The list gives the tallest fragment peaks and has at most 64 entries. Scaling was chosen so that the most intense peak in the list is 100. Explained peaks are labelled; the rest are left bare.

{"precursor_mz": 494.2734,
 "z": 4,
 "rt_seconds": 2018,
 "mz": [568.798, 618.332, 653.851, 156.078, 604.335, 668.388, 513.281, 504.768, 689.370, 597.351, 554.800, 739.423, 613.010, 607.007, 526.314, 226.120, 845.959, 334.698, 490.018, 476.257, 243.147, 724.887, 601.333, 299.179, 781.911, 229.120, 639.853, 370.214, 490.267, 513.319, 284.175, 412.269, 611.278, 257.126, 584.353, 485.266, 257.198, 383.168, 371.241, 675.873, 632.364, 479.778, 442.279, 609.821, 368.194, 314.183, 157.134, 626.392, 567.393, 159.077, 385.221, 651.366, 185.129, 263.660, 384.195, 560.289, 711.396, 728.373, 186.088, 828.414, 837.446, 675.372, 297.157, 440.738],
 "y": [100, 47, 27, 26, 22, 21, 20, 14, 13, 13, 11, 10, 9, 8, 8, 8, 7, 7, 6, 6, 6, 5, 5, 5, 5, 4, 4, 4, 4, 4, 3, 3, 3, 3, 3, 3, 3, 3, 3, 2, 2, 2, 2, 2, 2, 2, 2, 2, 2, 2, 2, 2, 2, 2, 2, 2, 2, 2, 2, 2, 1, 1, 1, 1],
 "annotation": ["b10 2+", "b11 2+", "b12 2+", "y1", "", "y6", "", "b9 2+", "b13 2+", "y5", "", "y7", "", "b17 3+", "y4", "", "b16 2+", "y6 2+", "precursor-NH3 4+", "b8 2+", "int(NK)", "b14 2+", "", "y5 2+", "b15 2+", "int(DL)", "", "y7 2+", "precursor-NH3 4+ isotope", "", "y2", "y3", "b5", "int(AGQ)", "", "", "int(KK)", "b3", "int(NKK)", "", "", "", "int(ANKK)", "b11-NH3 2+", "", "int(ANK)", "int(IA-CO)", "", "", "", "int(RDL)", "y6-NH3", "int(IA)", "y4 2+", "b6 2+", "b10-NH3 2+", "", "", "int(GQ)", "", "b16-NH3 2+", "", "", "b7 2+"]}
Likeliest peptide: (pyro)-QRDLDRIAGQVAAANKKH
ID confidence: very high
PTMs: cyclisation to pyroglutamate on the N-terminus
Elemental formula: C83H140N30O26
Intensity explained: 78%
Backbone bonds with an ion: 14 of 17
Protein: Small ribosomal subunit protein eS19 (RPS19, P39019)
Species: Homo sapiens
Precursor neutral mass: 1973.064 Da

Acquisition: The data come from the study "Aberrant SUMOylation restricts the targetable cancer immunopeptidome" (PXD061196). Source species: Homo sapiens. The study asks how aberrant SUMOylation shapes the HLA class-I immunopeptidome of lymphoma and other cancer cells. A panel of lymphoma cell lines was profiled by HLA-I ligandomics, and selected lines were treated with the SUMOylation inhibitor subasumstat (TAK-981), IFN-gamma or both. This deposit holds a single HLA class-I ligand run from one untreated panel cell line. Recorded for this sample: strain: Karpas-1106P; material: cells (cell line); health: primary mediastinal large B-cell lymphoma; extract: HLA class-I bound peptides (W6/32 immunopurification). The spectra come from peptides that were not subjected to protease digestion. Instrument and fragmentation method: Q Exactive, HCD.